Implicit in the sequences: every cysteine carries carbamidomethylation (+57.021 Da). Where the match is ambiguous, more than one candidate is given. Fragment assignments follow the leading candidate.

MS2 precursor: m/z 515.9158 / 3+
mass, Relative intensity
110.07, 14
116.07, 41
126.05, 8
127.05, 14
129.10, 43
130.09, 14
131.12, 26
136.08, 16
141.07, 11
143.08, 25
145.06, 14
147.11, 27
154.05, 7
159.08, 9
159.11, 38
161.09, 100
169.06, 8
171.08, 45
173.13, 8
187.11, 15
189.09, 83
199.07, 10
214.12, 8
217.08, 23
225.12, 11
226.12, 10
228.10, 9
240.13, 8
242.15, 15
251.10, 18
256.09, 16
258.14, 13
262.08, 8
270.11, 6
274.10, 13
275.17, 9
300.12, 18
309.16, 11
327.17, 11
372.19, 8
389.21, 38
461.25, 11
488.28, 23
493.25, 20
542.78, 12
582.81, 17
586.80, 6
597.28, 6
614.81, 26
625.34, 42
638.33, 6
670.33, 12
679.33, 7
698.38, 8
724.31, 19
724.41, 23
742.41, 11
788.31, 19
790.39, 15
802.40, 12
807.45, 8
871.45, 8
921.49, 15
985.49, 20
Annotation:
110.07: immonium H
127.05: int GS-H2O
129.10: y1-H2O
130.09: y1-NH3
145.06: int GS
147.11: y1
159.11: int SV-CO
161.09: a2
171.08: b2-H2O
187.11: int SV
189.09: b2
199.07: int SE-H2O
214.12: int VN
217.08: int SE
256.09: int SEG-H2O
258.14: y2-NH3
262.08: int NM[Oxidation]
274.10: int SEG
275.17: y2
300.12: b3-H2O
372.19: y3-NH3
389.21: y3
461.25: y8-CH4SO 2+
488.28: y4
493.25: y8 2+
542.78: y9 2+
582.81: y11-CH4SO 2+
614.81: y11 2+
625.34: y5
670.33: y12-H2O 2+
679.33: y12 2+
724.41: y6
807.45: y7-CH4SO
871.45: y7
921.49: y8-CH4SO
985.49: y8
Top candidate: TSEGSVNM[Oxidation]VHVNQK - near certain, 99%
Modifications: oxidation on M8
Explained intensity: 69%
Backbone bonds with an ion: 11 of 13
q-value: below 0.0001
Residues the ladder does not order: T1-S2, G4-S5

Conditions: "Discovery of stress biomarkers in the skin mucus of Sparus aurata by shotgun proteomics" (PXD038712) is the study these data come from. Sample: Sparus aurata. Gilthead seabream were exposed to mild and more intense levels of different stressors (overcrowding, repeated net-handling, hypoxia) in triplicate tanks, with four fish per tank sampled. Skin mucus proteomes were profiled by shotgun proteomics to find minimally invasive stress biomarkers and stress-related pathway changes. Sample details: material: skin mucus; treatment: hypoxia. The enzyme used for digestion was trypsin. Data acquired on Q Exactive.